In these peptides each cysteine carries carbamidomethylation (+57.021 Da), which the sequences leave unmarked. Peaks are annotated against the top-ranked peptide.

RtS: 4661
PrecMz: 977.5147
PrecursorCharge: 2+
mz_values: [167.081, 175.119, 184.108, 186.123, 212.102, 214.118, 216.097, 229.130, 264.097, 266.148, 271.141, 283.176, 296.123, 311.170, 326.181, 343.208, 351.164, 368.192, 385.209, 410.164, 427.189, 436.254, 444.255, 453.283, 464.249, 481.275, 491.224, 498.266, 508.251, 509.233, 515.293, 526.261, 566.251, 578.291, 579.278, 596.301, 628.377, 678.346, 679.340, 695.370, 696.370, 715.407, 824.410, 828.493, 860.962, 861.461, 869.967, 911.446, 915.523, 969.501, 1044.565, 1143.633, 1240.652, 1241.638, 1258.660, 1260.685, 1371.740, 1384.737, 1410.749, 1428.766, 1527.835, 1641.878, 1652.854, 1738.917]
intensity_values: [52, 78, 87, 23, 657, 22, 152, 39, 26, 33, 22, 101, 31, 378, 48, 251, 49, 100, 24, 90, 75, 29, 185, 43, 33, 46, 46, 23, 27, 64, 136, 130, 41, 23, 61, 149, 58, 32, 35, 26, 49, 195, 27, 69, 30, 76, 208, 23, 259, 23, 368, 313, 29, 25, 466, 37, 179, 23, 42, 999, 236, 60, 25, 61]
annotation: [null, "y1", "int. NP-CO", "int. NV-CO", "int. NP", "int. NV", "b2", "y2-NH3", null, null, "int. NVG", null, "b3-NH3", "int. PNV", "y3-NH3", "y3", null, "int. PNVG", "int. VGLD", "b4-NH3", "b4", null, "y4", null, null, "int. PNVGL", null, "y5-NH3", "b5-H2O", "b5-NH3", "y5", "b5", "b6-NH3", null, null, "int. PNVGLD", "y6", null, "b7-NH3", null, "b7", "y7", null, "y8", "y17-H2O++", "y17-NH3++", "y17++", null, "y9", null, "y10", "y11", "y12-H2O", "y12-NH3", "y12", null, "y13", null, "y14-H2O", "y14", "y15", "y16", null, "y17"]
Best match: TNPNVGLDVESLSLATPAR
Estimated confidence: 0.99
Chemical formula: C83H140N24O30 | Intensity explained: 90% | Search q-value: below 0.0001 | Source protein: Photosystem II cytochrome c550 (psbV, G9FI61) | Location: 74-92 | Neutral mass: 1953.015 Da | Order taken from the database: T1-N2, P17-A18

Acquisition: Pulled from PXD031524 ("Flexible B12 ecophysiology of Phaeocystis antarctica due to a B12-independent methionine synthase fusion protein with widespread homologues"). This one is from Phaeocystis antarctica. Protease for the digest: trypsin. Spectra were acquired on Q Exactive.